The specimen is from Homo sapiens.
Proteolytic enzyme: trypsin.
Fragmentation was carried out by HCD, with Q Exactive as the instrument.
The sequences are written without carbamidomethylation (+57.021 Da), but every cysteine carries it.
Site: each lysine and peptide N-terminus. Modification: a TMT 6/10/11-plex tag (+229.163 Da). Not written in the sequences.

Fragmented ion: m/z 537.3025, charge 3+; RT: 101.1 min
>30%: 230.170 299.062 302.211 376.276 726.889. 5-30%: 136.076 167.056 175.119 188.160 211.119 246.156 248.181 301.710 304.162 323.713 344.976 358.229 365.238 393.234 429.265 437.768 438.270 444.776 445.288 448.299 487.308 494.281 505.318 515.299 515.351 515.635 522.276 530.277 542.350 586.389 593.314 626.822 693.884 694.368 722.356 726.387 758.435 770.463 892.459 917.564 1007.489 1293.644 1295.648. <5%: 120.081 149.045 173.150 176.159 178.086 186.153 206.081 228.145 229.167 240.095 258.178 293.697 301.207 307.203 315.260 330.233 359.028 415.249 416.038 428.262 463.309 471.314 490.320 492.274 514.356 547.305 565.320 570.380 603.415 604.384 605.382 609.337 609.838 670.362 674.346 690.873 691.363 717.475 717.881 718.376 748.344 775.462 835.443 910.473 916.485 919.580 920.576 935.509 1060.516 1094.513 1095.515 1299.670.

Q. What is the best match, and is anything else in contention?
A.
1) YEAELGDARK (confidence 0.99)

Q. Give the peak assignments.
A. 376.28 = y1 +K | 603.42 = y3 +AR | 302.21 = y3 2+ | 775.46 = y5 +GD | 444.78 = y6 2+ +L | 609.34 = y9 2+ +EAE | 393.23 = b1 +Y | 522.28 = b2 +E | 593.31 = b3 +A | 722.36 = b4 +E | 835.44 = b5 +L | 892.46 = b6 +G | 1007.49 = b7 +D | 515.35 = y2-NH3 | 258.18 = y2-NH3 2+ | 586.39 = y3-NH3 | 293.70 = y3-NH3 2+ | 758.44 = y5-NH3 | 1060.52 = b8-H2O | 365.24 = a1 | 494.28 = a2 | 565.32 = a3 | 136.08 = imm Y | 230.17 = cleaved tag | 609.84 = y9 2+ M+1

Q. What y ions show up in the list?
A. y1, y3, y5, y6 and y9.